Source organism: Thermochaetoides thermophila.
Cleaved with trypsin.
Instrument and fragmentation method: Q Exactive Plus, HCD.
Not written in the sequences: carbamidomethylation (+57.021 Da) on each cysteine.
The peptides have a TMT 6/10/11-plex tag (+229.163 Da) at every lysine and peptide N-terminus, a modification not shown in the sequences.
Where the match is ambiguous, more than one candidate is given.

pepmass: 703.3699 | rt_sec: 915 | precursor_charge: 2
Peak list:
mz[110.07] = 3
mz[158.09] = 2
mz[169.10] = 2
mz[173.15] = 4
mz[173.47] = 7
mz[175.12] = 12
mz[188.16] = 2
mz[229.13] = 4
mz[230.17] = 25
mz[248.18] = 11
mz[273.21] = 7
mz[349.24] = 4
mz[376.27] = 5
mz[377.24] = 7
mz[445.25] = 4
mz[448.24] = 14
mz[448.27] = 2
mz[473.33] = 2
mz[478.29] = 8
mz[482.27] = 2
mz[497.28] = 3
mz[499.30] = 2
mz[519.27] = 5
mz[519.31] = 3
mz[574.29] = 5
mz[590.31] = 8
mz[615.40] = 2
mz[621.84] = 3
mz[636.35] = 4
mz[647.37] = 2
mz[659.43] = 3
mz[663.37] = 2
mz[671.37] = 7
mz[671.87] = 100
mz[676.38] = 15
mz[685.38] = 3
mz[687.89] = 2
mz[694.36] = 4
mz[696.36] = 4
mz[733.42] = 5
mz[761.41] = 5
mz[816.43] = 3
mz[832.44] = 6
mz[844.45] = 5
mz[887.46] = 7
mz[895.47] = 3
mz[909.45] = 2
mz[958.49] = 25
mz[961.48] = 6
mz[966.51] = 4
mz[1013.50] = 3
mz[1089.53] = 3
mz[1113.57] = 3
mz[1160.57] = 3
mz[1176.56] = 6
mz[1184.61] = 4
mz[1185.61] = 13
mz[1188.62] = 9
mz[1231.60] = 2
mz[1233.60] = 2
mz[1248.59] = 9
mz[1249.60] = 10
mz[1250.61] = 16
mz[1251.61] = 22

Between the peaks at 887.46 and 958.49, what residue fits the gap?
The separation is 71.03, consistent with alanine (A) at residue mass 71.04.

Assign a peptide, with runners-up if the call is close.
W[Dioxidation]AAIEEQAAR
Conf.: probable, 90%

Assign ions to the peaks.
158.09: y1-NH3
175.12: y1
229.13: y2-NH3
230.17: intact tag
445.25: y4
448.24: b1
519.27: b2
574.29: y5
590.31: b3
685.38: b4-H2O
694.36: precursor-H2O(2+)
816.43: y7
832.44: b5
887.46: y8
958.49: y9
961.48: b6
1089.53: b7
1160.57: b8